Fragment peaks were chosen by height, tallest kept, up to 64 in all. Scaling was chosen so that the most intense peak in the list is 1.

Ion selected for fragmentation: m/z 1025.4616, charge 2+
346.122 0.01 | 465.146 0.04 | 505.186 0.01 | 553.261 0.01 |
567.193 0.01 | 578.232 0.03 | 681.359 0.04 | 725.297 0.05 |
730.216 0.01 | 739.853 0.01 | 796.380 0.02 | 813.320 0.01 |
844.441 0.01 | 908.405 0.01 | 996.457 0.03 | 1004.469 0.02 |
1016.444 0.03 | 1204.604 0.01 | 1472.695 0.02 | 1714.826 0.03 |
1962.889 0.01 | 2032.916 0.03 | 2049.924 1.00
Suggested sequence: C[Cysteinyl]LELFSELAEDKENYK
Estimated confidence: probable, 85%
Mods: cysteinylation on C1; Intensity explained: 89%; Bonds covered: 8 of 15; Order not fixed by the main ion series: C1-L2, S6-L8, A9-E10, E13-K16
Annotated peaks: 553.261 -> y4, 681.359 -> y5, 796.380 -> y6, 996.457 -> y8, 1472.695 -> y12, 1714.826 -> y14, 465.146 -> b3, 578.232 -> b4, 725.297 -> b5, 908.405 -> y7-NH3, 1016.444 -> parent-H2O^2+, 2049.924 -> parent

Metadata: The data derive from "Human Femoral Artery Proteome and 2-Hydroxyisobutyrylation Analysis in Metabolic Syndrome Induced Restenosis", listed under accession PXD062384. Derived from Homo sapiens. The protease used was trypsin. Acquisition was done on timsTOF Pro. The peak lists were processed by MaxQuant, which moves fragments of known charge to their 1+ m/z.